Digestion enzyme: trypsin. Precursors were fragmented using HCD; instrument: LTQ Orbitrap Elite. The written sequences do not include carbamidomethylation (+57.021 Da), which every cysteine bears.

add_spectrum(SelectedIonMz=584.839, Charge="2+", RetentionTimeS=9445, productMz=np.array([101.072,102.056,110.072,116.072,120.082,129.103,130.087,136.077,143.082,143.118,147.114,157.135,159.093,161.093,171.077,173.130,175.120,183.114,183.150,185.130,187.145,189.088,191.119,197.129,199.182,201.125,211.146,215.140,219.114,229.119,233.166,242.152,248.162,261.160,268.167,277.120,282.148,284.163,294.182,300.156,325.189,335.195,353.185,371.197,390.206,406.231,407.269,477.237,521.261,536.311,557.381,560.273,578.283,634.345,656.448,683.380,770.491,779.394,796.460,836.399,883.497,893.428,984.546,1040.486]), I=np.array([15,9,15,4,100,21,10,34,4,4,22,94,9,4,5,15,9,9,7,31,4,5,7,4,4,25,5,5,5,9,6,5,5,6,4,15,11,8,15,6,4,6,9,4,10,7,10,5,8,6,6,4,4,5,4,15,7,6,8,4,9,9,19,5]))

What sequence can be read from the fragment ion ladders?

For precursor m/z 584.839 and charge 2+: neutral mass 1167.663 Da.

The y ladder begins at 19.018 (water plus a proton) and is read from the C-terminus:
y1 147.114: +128.096 = K
y2 294.182: +147.068 = F
y3 407.269: +113.087 = L/I
y4 536.311: +129.042 = E
y5 683.380: +147.069 = F
y6 796.460: +113.080 = L/I
y7 883.497: +87.037 = S
y8 984.546: +101.049 = T
What remains between the final y ion and the whole peptide (MH+)? 184.12 = a gap, perhaps A + L/I

The steps fix [gap 184.12]TSLFELFK, where a mass stands for residues that they leave open. L stands for leucine or isoleucine, which have the same mass.

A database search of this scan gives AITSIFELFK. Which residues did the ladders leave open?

AI weighs 184.121, for the gap of 184.12.
Total: 1167.654 Da calculated, 1167.663 Da from the precursor.

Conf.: 0.99
Fragment matches: {"120.082": "imm(F)", "157.135": "a2", "185.130": "b2", "201.125": "int. SI", "147.114": "y1", "129.103": "y1-18", "984.546": "y8", "173.130": "int. SI-28", "294.182": "y2", "277.120": "int. FE", "683.380": "y5", "390.206": "int. IFE", "407.269": "y3", "130.087": "y1-17", "883.497": "y7", "183.114": "int. SI-18", "102.056": "imm(E)", "796.460": "y6", "536.311": "y4", "261.160": "int. IF", "233.166": "int. IF-28", "215.140": "int. IT", "189.088": "int. TS", "477.237": "int. SIFE", "171.077": "int. TS-18", "161.093": "int. TS-28", "268.167": "b3-18", "187.145": "int. IT-28", "197.129": "int. IT-18"}